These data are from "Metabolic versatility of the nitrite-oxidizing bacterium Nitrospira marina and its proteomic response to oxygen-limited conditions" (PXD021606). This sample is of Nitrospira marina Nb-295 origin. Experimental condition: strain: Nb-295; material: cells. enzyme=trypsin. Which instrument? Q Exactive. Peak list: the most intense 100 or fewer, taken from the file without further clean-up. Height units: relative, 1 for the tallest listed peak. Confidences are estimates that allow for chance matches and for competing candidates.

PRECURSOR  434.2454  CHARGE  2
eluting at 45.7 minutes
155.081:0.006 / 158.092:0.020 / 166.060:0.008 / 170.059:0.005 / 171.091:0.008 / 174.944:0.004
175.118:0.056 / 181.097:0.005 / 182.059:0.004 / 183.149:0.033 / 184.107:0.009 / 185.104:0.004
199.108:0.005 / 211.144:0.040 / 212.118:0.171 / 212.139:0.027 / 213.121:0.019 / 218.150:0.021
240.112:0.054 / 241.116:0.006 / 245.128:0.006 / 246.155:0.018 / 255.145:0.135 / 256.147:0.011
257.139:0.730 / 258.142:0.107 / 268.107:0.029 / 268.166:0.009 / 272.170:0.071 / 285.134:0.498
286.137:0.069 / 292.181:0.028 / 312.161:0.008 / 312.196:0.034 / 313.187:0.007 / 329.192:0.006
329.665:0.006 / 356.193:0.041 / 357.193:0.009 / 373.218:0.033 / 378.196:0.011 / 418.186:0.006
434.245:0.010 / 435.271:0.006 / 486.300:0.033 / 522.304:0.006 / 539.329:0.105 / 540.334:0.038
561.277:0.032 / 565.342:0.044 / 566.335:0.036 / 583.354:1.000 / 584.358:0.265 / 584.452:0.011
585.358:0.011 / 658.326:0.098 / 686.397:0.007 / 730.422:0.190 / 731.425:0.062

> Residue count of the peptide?
The peptide is 7 residues long.

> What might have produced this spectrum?
#1 HFPLTPR, 99%

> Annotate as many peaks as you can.
158.092 [y1-NH3], 175.118 [y1], 181.097 [TP-H2O internal], 183.149 [PL-CO internal], 199.108 [TP internal], 211.144 [PL internal], 245.128 [FP internal], 255.145 [y2-NH3], 256.147 [y2-NH3 iso1], 257.139 [a2], 258.142 [a2 iso1], 272.170 [y2], 285.134 [b2], 286.137 [b2 iso1], 292.181 [y5²⁺], 356.193 [y3-NH3], 357.193 [y3-NH3 iso1], 373.218 [y3], 434.245 [precursor²⁺], 486.300 [y4], 565.342 [y5-H2O], 583.354 [y5], 584.358 [y5 iso1], 585.358 [y5 iso2], 730.422 [y6], 731.425 [y6 iso1]

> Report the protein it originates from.
S-adenosylmethionine synthase (metK, A0ABM8QGP4, Nitrospira defluvii), residues 330 to 336.

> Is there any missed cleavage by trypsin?
No missed cleavages.

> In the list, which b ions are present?
b2.

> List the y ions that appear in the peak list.
y1, y2, y3, y4, y5 and y6.